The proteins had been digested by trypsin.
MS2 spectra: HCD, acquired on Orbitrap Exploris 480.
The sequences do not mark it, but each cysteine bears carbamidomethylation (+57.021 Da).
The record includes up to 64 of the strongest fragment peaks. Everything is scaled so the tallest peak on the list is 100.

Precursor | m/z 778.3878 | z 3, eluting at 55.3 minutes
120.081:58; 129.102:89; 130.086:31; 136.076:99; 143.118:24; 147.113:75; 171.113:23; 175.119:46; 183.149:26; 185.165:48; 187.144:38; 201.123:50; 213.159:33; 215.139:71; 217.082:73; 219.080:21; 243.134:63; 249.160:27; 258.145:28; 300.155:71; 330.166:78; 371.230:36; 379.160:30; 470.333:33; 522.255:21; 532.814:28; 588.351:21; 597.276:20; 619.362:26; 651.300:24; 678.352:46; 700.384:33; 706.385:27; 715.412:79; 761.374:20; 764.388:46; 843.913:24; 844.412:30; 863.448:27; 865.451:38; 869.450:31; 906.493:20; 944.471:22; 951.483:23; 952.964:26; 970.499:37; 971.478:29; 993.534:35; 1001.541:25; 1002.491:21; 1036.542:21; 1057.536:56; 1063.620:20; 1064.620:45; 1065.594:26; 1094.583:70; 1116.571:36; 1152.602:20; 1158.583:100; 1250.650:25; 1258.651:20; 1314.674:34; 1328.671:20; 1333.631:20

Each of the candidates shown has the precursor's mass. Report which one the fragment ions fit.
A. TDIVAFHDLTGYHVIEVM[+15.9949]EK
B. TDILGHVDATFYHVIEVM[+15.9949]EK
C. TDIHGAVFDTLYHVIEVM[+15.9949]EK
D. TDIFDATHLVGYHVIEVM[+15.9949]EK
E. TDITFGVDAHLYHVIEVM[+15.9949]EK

Answer: A (TDIVAFHDLTGYHVIEVM[+15.9949]EK).

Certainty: very strong
Annotation: 120.081 imm F | 129.102 y1-H2O | 130.086 y1-NH3 | 136.076 imm Y | 147.113 y1 | 217.082 b2 | 258.145 y2-H2O | 330.166 b3 | 522.255 y4 | 651.300 y5 | 700.384 y6-CH4SO | 764.388 y6 | 843.913 y14++ | 844.412 y14++ iso1 | 863.448 y7 | 952.964 y16++ | 970.499 y17-CH4SO++ | 1002.491 y17++ | 1116.571 y19++ | 1333.631 b12